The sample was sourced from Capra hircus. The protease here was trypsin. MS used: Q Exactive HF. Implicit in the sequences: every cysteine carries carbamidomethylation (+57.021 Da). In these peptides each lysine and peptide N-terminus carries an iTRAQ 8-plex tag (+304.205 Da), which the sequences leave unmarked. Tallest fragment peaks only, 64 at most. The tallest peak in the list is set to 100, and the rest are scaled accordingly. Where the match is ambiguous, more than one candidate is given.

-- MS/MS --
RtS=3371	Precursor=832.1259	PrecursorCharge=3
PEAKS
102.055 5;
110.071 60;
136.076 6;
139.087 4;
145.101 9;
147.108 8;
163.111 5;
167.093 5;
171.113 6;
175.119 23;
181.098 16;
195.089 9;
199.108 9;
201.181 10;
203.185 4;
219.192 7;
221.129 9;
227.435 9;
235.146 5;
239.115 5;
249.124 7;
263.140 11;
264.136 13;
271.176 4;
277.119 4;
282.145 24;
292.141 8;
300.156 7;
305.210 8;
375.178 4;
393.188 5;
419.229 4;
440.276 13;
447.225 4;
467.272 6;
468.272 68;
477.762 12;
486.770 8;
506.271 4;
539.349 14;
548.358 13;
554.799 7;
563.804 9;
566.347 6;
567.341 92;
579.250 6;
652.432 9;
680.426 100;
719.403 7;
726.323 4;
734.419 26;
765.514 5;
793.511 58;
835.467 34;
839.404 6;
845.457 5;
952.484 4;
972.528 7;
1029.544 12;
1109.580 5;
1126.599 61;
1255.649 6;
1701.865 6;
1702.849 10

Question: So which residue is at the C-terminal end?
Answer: Arginine (R)

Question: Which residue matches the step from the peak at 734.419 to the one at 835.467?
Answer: They sit 101.048 apart, and that matches threonine (T) (residue mass 101.048).

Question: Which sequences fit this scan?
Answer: YVIIPTTFEPGHTGEFLLR
Confidence in the match: 0.99

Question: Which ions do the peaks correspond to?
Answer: b3 680.426 | b2 567.341 | b1 468.272 | y10 1126.599 | imm H 110.071 | b4 793.511 | y7 835.467 | y6 734.419 | internal-PTT-H2O 282.145 | y1 175.119 | internal-PT-H2O 181.098 | a2 539.349 | y4 548.358 | a1 440.276 | y9 1029.544 | y8-H2O++ 477.762 | internal-GH 195.089 | internal-TF-CO 221.129 | internal-PT 199.108 | a3 652.432 | y10++ 563.804 | whole tag 305.210 | y8++ 486.770 | internal-PGH 292.141 | y10-H2O++ 554.799 | y8 972.528 | internal-TF 249.124 | internal-PTT 300.156 | y15 1701.865 | imm Y 136.076 | internal-PGHTGE 579.250 | internal-PT-CO 171.113 | y11 1255.649 | internal-GH-CO 167.093 | imm E 102.055 | y10-NH3 1109.580 | a4 765.514 | internal-PGHT 393.188 | internal-HT 239.115 | internal-FE 277.119 | y2-NH3 271.176 | internal-PTTF 447.225 | y9-H2O++ 506.271